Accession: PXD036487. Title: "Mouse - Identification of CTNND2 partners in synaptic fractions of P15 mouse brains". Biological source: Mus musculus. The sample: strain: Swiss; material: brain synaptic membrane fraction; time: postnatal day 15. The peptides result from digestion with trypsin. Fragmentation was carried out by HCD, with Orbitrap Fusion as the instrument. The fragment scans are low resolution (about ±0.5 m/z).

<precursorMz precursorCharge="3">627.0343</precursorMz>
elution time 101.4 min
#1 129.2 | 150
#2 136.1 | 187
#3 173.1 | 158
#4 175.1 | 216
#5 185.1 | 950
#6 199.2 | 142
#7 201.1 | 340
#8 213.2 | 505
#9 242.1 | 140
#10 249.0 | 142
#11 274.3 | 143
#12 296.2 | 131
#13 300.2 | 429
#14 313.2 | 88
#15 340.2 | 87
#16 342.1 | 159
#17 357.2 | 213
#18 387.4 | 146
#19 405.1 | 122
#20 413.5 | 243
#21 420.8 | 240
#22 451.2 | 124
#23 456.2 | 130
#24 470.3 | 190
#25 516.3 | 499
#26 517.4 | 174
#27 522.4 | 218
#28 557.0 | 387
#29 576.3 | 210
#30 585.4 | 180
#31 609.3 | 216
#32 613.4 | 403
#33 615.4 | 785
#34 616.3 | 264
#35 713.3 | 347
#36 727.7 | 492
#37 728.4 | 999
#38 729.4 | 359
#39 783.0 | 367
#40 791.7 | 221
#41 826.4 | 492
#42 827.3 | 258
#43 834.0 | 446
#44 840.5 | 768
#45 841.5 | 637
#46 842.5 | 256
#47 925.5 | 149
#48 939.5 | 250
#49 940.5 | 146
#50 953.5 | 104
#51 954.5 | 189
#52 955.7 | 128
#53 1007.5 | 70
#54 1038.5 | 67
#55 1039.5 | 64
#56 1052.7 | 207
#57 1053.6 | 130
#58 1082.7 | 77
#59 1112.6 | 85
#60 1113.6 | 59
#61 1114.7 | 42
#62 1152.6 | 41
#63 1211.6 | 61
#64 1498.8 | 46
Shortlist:
- VIPAASEEQLLLVELVR, near certain, 99%
Modifications: none
Elemental formula: C85H147N21O26
Intensity explained: 44%
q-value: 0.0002
Fragment matches: y_6 (728.4) | a_2 (185.1) | y_5 (615.4) | y_7 (841.5) | b_2 (213.2) | y_4 (516.3) | y_15^2 (834.0) | y_6 M+1 (729.4) | y_5 M+1 (616.3) | y_7 M+1 (842.5) | y_1 (175.1) | b_11^2 (576.3) | y_8 (954.5) | y_4 M+1 (517.4) | b_9 (925.5) | y_2 (274.3) | y_8 M+1 (955.7) | y_9 (1082.7) | b_10 (1038.5) | y_10 (1211.6) | y_13 (1498.8)